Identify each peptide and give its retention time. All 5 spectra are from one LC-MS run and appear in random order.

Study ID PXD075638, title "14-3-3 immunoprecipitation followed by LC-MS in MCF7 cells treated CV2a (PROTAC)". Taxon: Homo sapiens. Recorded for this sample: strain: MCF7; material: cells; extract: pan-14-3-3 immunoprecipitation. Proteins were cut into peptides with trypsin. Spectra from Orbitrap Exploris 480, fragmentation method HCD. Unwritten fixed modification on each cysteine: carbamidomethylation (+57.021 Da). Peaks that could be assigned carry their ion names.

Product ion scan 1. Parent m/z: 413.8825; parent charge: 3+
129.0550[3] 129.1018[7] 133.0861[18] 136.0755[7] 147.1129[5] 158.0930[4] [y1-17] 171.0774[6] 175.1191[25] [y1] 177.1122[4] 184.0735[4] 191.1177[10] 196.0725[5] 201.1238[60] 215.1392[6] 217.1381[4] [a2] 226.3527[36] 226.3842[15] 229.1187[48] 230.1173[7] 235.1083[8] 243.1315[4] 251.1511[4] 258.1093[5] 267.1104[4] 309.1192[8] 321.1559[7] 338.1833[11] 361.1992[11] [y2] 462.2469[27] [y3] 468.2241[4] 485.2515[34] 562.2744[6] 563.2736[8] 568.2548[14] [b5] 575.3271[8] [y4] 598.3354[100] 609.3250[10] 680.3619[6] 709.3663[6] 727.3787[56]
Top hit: MIHEGPLTWR, probability 99%
tR = 38.1 min

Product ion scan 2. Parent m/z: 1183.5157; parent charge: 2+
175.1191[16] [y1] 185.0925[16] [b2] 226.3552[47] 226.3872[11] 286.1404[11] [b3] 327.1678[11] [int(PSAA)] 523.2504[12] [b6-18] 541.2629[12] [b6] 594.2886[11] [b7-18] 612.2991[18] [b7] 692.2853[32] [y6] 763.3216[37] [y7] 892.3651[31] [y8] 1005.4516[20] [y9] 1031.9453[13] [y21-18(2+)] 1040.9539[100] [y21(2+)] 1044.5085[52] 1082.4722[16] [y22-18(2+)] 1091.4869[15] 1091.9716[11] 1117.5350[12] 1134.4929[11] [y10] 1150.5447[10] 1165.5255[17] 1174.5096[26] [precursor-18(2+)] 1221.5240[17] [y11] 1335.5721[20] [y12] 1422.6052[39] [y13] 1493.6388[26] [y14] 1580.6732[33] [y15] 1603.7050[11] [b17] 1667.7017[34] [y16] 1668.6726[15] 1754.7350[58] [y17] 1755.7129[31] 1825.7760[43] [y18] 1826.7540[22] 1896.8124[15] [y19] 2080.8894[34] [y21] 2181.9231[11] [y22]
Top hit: SPTPSAASSSASNSELEAGSEEDR, probability 99%
tR = 27.9 min

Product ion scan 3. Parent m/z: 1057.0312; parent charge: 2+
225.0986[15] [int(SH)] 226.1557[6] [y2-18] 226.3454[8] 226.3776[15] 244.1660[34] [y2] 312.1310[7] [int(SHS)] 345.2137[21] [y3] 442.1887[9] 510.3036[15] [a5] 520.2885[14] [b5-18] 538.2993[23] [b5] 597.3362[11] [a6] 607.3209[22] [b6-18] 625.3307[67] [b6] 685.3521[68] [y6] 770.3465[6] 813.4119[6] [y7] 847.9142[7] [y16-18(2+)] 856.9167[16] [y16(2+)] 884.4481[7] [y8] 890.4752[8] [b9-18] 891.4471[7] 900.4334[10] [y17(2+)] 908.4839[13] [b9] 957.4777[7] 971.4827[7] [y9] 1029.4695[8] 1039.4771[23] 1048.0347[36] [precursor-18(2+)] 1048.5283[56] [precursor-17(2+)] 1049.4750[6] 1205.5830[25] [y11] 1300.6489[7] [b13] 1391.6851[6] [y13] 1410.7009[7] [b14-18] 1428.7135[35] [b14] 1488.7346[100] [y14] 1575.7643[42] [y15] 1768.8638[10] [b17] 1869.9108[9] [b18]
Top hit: LSLSHSPSVFSSAQPQDTPK, probability 99%
tR = 39.7 min

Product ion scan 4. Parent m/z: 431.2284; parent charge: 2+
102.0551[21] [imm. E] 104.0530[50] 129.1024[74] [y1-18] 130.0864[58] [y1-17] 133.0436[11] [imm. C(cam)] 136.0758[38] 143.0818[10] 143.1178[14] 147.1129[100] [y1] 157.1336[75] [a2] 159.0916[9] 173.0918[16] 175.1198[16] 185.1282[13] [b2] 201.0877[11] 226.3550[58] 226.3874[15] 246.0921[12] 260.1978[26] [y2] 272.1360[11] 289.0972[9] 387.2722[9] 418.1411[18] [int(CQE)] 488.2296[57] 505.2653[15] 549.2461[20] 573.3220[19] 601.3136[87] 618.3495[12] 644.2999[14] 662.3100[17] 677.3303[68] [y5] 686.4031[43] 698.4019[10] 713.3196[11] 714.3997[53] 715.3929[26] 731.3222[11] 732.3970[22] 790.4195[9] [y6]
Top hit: ALCQELK, probability 95%
tR = 18.7 min

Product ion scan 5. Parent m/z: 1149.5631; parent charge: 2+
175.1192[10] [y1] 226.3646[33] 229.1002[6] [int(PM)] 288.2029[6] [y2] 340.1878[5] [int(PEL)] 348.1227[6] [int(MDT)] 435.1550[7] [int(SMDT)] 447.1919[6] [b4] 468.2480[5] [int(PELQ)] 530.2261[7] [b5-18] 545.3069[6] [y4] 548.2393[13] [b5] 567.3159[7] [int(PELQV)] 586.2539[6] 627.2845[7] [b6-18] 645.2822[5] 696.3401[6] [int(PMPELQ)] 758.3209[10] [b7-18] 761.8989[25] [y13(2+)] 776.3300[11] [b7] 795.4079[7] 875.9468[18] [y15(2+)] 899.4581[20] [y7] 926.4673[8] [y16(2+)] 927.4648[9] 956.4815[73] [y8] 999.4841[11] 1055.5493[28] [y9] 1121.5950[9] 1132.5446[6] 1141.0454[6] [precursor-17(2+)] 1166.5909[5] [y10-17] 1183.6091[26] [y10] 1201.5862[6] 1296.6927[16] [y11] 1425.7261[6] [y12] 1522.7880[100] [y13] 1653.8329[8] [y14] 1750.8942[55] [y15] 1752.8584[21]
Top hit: LSMDTPMPELQVGPQEQELR, probability 99%
tR = 67.8 min